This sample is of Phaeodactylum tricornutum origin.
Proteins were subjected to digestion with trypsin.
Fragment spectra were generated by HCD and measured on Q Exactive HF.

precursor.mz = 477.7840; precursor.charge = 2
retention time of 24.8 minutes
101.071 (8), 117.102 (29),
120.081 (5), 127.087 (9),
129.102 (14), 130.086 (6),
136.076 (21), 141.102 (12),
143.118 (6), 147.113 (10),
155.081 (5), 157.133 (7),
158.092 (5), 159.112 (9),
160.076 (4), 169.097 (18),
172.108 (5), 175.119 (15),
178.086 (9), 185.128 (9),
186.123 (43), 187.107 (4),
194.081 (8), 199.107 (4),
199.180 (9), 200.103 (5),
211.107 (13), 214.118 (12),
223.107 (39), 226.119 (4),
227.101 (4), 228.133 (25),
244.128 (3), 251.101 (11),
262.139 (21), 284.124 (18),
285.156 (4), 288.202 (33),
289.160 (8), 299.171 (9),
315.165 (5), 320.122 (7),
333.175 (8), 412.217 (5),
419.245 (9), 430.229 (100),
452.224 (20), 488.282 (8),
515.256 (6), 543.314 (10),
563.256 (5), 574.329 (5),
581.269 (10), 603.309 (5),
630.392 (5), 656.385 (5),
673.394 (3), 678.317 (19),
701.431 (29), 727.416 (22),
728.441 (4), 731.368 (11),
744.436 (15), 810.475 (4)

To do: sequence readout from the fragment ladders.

Neutral mass 953.553 Da (precursor m/z 477.7840, 2+).

y series from the C-terminal end, starting value H2O + H+ (19.018):
y1 147.113: +128.095 = K
y2 262.139: +115.026 = D
y3 333.175: +71.036 = A
y4 430.229: +97.054 = P
y5 543.314: +113.085 = L/I
Taking the last y ion from MH+ leaves 411.25 = a gap (residues unknown)

We read the b series from the N-terminus, starting from a proton (1.007):
b2 228.133: +227.126 = possibly A + R, or L/I + N, or Q + V (order not shown)
b3 299.171: +71.038 = A

From b 299.171, y 543.314 and the neutral mass: 113.08 = L/I

Together the steps give [227.126]ALLPADK, with each open stretch written as its mass. I and L are not distinguished.

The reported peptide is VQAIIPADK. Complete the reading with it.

- VQ: calculated 227.127, observed 227.126
Whole peptide: calculated 953.555 Da, measured 953.553.

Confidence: very high, 99%
Explained peaks: 147.113 y1, 262.139 y2, 333.175 y3, 430.229 y4, 543.314 y5, 228.133 b2, 299.171 b3, 129.102 y1-H2O, 130.086 y1-NH3, 244.128 y2-H2O, 315.165 y3-H2O, 412.217 y4-H2O, 419.245 y8-H2O(2+), 211.107 b2-NH3, 284.124 PAD internal, 101.071 imm Q